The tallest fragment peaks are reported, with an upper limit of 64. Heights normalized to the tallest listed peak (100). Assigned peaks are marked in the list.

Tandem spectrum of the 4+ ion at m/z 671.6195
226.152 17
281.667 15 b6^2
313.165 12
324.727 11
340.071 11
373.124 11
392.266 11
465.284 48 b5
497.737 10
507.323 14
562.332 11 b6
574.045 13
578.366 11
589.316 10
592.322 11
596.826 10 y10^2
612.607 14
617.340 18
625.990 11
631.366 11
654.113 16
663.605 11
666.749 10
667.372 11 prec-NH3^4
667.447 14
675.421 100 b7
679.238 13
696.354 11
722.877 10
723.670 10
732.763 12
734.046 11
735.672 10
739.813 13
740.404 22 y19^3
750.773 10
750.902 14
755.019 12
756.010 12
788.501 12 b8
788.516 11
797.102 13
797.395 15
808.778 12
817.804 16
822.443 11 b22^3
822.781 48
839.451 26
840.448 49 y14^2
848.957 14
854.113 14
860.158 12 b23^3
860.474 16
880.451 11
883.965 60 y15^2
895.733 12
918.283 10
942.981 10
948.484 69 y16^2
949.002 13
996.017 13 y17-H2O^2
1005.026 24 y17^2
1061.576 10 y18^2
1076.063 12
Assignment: APKPAPLLESPFKDRDRFQLGTLS (90%)
Mods: none
Precursor mass error: -0.2 ppm
Explained intensity: 43%
Cleavages seen: 9 of 23
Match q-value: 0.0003
Residues whose order the peaks leave open: A1-A5, P11-D14, R15-T22

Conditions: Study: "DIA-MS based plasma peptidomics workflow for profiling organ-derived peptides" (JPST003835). In terms of species, the sample is from Mus musculus. The analysis was done without digesting the sample with a protease. MS/MS acquired on timsTOF HT.